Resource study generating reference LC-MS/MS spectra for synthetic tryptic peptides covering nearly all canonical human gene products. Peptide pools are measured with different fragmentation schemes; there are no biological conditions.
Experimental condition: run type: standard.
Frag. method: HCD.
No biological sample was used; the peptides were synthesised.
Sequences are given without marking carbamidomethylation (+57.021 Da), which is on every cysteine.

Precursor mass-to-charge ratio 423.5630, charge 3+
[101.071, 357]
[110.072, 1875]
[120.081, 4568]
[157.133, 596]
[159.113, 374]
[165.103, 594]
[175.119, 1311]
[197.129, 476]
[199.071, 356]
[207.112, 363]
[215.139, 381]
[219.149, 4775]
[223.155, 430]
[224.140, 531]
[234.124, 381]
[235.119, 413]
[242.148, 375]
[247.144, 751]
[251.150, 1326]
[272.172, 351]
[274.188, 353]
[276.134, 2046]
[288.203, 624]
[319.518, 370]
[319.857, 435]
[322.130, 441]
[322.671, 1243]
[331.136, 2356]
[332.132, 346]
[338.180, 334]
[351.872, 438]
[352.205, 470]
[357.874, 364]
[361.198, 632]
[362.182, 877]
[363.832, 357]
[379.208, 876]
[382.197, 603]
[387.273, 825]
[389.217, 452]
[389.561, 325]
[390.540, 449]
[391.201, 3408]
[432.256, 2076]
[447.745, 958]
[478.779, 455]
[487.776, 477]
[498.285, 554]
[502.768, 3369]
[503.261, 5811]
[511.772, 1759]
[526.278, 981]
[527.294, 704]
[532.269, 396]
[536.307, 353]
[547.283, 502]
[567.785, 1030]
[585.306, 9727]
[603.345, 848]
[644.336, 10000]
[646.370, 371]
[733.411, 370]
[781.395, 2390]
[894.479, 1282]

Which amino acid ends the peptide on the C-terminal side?
Arginine, symbol R.

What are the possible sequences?
VFQLHPDGTVR (prob. 99%)

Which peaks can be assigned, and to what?
644.34: y6, 585.31: y10++, 503.26: y9-NH3++, 219.15: a2, 120.08: immonium F, 391.20: y7++, 502.77: y9-H2O++, 781.40: y7, 432.26: y4, 276.13: internal FQ, 110.07: immonium H, 511.77: y9++, 251.15: internal LH, 175.12: y1, 894.48: y8, 322.67: y6++, 526.28: internal FQLH, 447.75: y8++, 379.21: internal QLH, 247.14: b2, 382.20: y7-H2O++, 547.28: y5, 389.22: internal FQL, 390.54: y10+++, 223.16: internal LH-CO, 235.12: internal HP, 242.15: internal QL, 101.07: immonium Q, 274.19: y2